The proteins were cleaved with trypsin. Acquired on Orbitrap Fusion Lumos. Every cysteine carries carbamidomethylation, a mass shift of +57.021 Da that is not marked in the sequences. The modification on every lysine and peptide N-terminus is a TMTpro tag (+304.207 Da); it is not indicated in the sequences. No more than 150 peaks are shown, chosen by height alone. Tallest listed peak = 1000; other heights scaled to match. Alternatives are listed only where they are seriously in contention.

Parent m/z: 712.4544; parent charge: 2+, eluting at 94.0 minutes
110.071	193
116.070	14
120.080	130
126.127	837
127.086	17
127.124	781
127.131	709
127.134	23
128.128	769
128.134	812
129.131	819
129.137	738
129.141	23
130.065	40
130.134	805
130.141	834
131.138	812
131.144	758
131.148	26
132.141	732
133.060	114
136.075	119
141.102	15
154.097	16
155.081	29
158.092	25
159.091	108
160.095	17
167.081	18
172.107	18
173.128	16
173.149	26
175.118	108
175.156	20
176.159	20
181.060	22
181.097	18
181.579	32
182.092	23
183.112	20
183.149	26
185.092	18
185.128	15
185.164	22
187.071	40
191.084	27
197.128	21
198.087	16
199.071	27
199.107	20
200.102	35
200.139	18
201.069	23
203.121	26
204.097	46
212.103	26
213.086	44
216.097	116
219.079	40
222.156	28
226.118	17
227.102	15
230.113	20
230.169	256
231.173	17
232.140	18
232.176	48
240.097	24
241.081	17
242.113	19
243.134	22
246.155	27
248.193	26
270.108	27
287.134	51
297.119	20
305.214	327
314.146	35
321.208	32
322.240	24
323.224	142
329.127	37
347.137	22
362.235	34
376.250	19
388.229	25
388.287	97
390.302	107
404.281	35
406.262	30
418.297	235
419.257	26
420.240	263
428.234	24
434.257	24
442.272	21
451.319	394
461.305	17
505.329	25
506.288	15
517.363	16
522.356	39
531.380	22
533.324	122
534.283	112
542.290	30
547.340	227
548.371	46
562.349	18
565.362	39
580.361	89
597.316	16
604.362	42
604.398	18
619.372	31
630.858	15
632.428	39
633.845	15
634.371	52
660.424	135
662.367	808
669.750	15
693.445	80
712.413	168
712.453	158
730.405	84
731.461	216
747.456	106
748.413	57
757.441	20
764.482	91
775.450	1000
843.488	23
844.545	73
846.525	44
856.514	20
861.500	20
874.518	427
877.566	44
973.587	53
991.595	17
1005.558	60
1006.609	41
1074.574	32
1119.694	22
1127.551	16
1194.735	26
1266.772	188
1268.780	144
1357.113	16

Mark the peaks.
126.127: reporter, 127.124: reporter, 127.131: reporter, 127.134: reporter, 128.128: reporter, 128.134: reporter, 129.131: reporter, 129.137: reporter, 129.141: reporter, 130.134: reporter, 130.141: reporter, 131.138: reporter, 131.144: reporter, 131.148: reporter, 132.141: reporter, 305.214: intact tag, 390.302: a1, 418.297: b1, 451.319: y1, 547.340: b2, 562.349: y2-H2O, 580.361: y2, 632.428: a3, 660.424: b3, 693.445: y3, 712.453: parent++, 731.461: b4, 747.456: y4-NH3, 764.482: y4, 844.545: b5, 877.566: y5, 973.587: b6, 1006.609: y6

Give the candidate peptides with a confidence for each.
IELALEK
Confidence in the match: very likely

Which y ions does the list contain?
y1, y2, y3, y4, y5 and y6.

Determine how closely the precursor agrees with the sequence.
Referenced to the computed m/z of 712.4544, the error is 0.0 ppm.

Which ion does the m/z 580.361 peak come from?
m/z 580.361 is assigned as y2, that is, the last 2 residues (EK), charge 1+.

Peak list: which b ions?
b1, b2, b3, b4, b5 and b6.